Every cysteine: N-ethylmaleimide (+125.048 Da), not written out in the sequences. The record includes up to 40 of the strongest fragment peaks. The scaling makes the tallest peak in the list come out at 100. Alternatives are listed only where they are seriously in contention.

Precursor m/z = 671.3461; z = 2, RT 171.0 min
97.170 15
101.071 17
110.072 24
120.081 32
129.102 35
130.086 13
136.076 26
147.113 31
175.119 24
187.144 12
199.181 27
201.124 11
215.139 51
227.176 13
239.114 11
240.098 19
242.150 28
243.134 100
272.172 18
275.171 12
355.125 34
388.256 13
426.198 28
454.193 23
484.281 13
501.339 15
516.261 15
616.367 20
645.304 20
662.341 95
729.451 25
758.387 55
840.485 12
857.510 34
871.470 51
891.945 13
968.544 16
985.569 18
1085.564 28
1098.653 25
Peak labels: {"a1": 101.071, "y1": 175.119, "b2-H2O": 239.114, "b2-NH3": 240.098, "b3-NH3": 355.125, "b4-NH3": 454.193, "y3": 516.261, "y4": 645.304, "prec-H2O(2+)": 662.341, "y5": 758.387, "y6": 871.470, "y8": 1085.564}
Hits:
  QQDVILECLR 0.99
Share of listed intensity explained: 36%
Measured neutral mass: 1340.678 Da
Likely interfering peptide: IELQQLDLLQK [z=2] - y1 147.113, b2 243.134, y2 275.171, y3 388.256, b4 484.281, y4 501.339, y5 616.367, y6 729.451, y7 857.510, y8 985.569, y9 1098.653

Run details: The sample material stems from Drosophila melanogaster. Experimental condition: strain: S2R+; material: cells; genotype: control knockdown (lacZ dsRNA). Digest: trypsin. MS instrument: Q Exactive Plus | fragmentation: HCD.